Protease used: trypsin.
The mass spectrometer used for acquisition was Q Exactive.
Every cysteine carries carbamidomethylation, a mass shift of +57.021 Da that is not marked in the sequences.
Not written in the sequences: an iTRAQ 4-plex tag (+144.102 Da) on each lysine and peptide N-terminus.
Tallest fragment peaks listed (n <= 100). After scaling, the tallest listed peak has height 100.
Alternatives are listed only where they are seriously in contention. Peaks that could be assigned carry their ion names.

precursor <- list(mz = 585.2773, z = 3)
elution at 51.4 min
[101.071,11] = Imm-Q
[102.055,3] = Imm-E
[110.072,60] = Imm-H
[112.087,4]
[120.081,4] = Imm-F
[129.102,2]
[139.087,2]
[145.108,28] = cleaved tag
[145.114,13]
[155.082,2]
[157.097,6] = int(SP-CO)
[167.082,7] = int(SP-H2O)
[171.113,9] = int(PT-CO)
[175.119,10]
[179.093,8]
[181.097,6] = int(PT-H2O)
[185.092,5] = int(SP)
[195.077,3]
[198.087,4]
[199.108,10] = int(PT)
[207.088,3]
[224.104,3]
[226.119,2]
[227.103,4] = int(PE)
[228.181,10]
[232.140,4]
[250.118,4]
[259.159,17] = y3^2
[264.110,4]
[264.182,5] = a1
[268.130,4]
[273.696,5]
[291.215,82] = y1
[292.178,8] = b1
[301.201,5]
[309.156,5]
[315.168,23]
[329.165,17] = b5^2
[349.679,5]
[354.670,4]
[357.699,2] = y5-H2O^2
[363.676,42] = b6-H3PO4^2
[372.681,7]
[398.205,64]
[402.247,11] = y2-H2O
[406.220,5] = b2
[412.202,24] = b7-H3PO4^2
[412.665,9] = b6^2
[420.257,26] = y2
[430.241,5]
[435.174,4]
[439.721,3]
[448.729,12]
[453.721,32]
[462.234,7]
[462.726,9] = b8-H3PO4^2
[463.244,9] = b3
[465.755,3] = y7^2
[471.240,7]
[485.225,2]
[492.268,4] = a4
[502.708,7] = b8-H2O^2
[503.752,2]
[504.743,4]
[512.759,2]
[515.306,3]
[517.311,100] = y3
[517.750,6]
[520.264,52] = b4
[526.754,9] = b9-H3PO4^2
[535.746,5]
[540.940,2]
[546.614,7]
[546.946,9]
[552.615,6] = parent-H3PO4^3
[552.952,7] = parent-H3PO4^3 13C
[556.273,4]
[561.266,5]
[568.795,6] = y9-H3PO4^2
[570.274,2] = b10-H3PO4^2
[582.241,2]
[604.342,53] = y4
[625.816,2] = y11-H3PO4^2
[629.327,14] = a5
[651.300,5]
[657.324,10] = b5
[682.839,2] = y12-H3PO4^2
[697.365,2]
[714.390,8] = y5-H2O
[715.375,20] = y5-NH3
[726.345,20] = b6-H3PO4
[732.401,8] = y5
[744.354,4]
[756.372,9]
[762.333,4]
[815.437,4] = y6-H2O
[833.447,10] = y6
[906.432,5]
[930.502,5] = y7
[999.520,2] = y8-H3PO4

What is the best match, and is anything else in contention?
FNGGHS[Phospho]PTQSPEK [secure, 99%]

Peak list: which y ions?
y1, y2, y3, y4, y5, y6 and y7.

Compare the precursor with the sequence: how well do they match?
That is an error of +1.4 ppm, since the calculated m/z is 585.2765.

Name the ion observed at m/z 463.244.
The ion b3 gives the peak at m/z 463.244; it corresponds to the first 3 residues (FNG), charge 1+.

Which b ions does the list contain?
b1, b2, b3, b4, b5 and b6.